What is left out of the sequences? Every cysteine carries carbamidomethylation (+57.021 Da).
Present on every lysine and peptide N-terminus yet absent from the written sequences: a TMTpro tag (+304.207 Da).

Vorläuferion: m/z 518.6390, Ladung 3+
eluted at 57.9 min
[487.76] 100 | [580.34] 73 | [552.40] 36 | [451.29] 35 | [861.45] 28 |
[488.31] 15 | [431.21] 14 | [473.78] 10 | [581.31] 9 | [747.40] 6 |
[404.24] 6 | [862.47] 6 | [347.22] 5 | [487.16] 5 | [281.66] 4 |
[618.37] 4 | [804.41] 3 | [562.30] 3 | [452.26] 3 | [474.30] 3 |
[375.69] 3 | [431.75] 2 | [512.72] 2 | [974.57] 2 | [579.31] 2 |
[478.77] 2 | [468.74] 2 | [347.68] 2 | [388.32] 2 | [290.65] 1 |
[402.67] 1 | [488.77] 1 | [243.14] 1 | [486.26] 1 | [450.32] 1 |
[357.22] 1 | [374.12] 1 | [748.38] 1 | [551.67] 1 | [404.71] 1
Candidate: EAIEGGIEK (near certain, 99%)
Modifications: only the fixed ones
Molecular formula: C56[13C]14H118N12[15N]4O22
Precursor error: -0.4 ppm
Bond coverage: 6 of 8
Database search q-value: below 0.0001
Source protein: ATP synthase subunit b (atpF, A0A291QGD3)
Species: Streptomyces formicae
Observed mass: 1552.895 Da
Residues whose order the peaks leave open: E1-I3
Peaks accounted for:
[487.76] 100 b7^2 | [580.34] 73 y2 | [552.40] 36 b8^2 | [451.29] 35 y1 | [861.45] 28 b6 |
[488.31] 15 ? | [431.21] 14 b6^2 | [473.78] 10 ? | [581.31] 9 y2 13C | [747.40] 6 b4 |
[404.24] 6 y5^2 | [862.47] 6 b6 13C | [347.22] 5 y3^2 | [487.16] 5 ? | [281.66] 4 ? |
[618.37] 4 b3 | [804.41] 3 b5 | [562.30] 3 y2-H2O | [452.26] 3 y1 13C | [474.30] 3 ? |
[375.69] 3 y4^2 | [431.75] 2 ? | [512.72] 2 p-H2O^3 | [974.57] 2 b7 | [579.31] 2 ? |
[478.77] 2 ? | [468.74] 2 ? | [347.68] 2 ? | [388.32] 2 ? | [290.65] 1 ? |
[402.67] 1 ? | [488.77] 1 ? | [243.14] 1 ? | [486.26] 1 ? | [450.32] 1 ? |
[357.22] 1 ? | [374.12] 1 ? | [748.38] 1 b4 13C | [551.67] 1 ? | [404.71] 1 ?

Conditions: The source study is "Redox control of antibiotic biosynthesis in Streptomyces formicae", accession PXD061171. Sample from Streptomyces formicae. Sample conditions: material: whole-cell biomass; medium: SFM agar; time: 5 days growth. Proteolytic enzyme: trypsin. The peptide ions were fragmented by CID; the mass spectrometer was Orbitrap Eclipse. Low-resolution MS/MS; allow 0.5 m/z on fragment masses.